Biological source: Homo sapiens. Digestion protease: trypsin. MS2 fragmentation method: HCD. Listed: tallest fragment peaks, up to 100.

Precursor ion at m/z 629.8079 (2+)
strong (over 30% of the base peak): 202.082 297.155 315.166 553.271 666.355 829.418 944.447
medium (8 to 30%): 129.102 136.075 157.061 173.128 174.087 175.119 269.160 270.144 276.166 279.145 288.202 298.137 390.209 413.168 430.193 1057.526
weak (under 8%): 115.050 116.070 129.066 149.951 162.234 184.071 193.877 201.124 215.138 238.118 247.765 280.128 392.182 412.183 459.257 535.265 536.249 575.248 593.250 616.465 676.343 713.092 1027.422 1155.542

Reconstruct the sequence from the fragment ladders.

With m/z 629.8079 and charge 2+, the precursor has a neutral mass of 1257.601 Da.

y ladder from the C-terminus, baseline water + proton = 19.018:
y1 175.119: +156.101 = R
y2 276.166: +101.047 = T
y3 390.209: +114.043 = N
y4 553.271: +163.062 = Y
y5 666.355: +113.084 = L/I
y6 829.418: +163.063 = Y
y7 944.447: +115.029 = D
y8 1057.526: +113.079 = L/I
MH+ exceeds the last y ion by 201.08, corresponding to a gap, perhaps N + S

Reading from the N-terminal end, the b series starts at a proton (1.007):
b2 202.082: +201.075 = a gap, perhaps N + S
b3 315.166: +113.084 = L/I
b4 430.193: +115.027 = D
b5 593.250: +163.057 = Y

These steps get as far as {201.075}LDYLYNTR, leaving the gaps open. Any L could be I.

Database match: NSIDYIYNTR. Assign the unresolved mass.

Gap 201.075 -> NS (201.075)
The whole peptide comes to 1257.599 Da, against 1257.601 measured.

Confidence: very strong, 99%
Peak assignments: {"944.447": "y7", "553.271": "y4", "666.355": "y5", "829.418": "y6", "297.155": "b3-H2O", "202.082": "b2", "315.166": "b3", "174.087": "a2", "1057.526": "y8", "390.209": "y3", "298.137": "b3-NH3", "276.166": "y2", "173.128": "internal SI-CO", "413.168": "b4-NH3", "136.075": "imm(Y)", "430.193": "b4", "175.119": "y1", "184.071": "b2-H2O", "536.249": "y4-NH3", "392.182": "internal IDY", "575.248": "b5-H2O", "412.183": "b4-H2O", "201.124": "internal SI", "593.250": "b5", "535.265": "y4-H2O"}